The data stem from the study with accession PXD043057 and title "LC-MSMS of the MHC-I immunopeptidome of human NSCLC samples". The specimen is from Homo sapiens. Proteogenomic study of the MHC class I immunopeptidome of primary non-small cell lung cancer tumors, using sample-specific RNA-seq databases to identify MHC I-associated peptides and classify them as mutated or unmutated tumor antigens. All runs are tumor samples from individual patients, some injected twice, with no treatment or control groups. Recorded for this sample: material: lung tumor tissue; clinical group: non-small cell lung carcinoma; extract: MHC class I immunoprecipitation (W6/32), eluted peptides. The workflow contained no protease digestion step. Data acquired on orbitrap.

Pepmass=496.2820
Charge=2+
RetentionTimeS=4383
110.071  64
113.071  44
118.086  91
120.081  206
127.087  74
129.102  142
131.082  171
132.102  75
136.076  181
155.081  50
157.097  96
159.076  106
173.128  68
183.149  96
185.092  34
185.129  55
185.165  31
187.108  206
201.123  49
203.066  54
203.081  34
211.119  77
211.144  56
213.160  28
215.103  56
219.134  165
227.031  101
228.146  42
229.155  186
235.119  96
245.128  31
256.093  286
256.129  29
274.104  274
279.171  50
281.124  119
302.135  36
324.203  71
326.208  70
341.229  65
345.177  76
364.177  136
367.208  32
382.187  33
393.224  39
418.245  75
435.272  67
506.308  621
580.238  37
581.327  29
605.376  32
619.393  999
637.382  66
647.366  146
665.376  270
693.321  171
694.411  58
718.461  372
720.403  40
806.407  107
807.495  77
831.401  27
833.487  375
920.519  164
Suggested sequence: ASDVLARFL, very strong
Formula: C45H74N12O13
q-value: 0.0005
Taxon: Homo sapiens
Neutral mass: 990.549 Da
Residues the ladder does not order: none
Fragment ions:
imm. F	120.081
a2	131.082
y1	132.102
b2	159.076
internal LA	185.129
internal VL-CO	185.165
internal DV-CO	187.108
internal SD	203.066
internal VL	213.160
internal DV	215.103
internal AR	228.146
b3-H2O	256.093
b3	274.104
y2	279.171
internal SDV	302.135
internal LAR	341.229
y3-NH3	418.245
y3	435.272
y4	506.308
y5	619.393
y6	718.461
y7	833.487
y8	920.519